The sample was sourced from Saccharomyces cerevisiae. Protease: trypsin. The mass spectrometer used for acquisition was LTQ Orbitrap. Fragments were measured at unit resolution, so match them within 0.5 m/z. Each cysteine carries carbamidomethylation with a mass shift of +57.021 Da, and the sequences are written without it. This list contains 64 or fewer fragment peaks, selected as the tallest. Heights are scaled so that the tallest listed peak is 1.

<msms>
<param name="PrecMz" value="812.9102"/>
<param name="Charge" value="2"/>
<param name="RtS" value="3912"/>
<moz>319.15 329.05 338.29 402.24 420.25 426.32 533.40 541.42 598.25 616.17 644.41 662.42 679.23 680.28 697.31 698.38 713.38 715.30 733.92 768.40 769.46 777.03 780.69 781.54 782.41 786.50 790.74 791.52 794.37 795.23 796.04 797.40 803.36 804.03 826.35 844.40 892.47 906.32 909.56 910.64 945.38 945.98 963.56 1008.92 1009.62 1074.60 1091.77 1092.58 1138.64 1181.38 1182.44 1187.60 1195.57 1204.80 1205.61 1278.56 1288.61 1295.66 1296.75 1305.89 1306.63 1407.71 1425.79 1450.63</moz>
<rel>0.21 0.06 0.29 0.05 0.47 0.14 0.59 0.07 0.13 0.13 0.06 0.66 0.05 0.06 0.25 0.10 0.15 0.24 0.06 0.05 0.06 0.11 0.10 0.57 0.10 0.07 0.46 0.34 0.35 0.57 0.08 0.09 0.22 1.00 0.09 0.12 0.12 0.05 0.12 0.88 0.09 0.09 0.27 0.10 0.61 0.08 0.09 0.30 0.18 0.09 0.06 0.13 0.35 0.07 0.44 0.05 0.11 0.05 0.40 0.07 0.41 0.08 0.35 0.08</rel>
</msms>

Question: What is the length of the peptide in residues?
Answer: Peptide length = 15 residues.

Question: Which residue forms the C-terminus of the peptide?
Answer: Arginine, symbol R.

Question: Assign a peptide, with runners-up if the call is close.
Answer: AQETGEVELEITGSR(+6.02)
Assignment confidence: very strong, 99%

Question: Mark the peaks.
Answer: y4 (426.32), y7 (781.54), y8 (910.64), y9 (1009.62), y10 (1138.64), y11 (1195.57), y12 (1296.75), y13 (1425.79), y13++ (713.38), b3 (329.05), b7 (715.30), b8 (844.40), y8-H2O (892.47), y13-H2O (1407.71), y14-H2O++ (768.40), b7-H2O (697.31), b8-H2O (826.35), a4 (402.24), b6-H2O or y11++ (598.25), precursor-H2O++ (804.03), y7 13C (782.41)

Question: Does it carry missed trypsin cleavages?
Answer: Missed sites: 0.

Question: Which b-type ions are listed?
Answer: b3, b7 and b8.

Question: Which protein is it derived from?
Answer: Protein SCP160 (SCP160, P06105), residues 827 to 841.

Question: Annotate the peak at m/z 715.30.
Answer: m/z: 715.30 | Ion: b7 | Description: the first 7 residues (AQETGEV), charge 1+